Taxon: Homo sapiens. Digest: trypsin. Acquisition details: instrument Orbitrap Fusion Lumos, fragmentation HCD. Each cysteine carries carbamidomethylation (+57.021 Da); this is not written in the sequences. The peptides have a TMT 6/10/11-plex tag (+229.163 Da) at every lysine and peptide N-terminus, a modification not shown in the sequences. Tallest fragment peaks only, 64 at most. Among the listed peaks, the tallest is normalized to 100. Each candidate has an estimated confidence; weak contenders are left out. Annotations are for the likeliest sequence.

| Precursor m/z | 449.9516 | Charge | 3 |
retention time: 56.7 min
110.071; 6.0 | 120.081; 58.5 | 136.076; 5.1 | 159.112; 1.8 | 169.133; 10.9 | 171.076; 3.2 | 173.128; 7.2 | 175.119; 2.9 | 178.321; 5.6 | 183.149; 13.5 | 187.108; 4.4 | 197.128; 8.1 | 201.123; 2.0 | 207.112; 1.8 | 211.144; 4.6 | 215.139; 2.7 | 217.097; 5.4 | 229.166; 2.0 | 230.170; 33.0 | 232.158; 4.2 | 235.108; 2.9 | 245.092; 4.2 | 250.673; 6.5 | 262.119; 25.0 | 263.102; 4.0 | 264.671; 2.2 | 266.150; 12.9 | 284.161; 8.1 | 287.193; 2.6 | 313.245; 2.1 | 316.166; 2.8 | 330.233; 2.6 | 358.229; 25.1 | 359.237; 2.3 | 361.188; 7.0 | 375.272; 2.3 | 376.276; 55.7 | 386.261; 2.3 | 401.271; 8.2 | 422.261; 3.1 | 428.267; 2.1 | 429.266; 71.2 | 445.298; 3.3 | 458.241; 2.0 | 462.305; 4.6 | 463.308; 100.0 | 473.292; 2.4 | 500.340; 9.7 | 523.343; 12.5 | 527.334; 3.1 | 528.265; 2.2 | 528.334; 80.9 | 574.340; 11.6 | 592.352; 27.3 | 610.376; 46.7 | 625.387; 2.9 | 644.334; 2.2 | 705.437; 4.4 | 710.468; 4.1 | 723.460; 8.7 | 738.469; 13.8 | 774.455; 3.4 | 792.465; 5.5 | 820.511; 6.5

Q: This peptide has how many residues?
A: The peptide is 8 residues long.

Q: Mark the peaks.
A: 376.276 is y1 +K, 463.308 is y2 +S, 232.158 is y2++, 610.376 is y3 +F, 723.460 is y4 +L, 820.511 is y5 +P, 358.229 is b1 +Q, 429.266 is b2 +A, 528.334 is b3 +V, 625.387 is b4 +P, 738.469 is b5 +L, 445.298 is y2-H2O, 330.233 is a1, 401.271 is a2, 500.340 is a3, 169.133 is internal VP-CO, 183.149 is internal PL-CO, 197.128 is internal VP, 207.112 is internal FS-CO, 211.144 is internal PL, 217.097 is internal FS-H2O, 235.108 is internal FS, 120.081 is imm(F), 230.170 is cleaved tag

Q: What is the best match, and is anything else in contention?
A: QAVPLFSK
How sure: high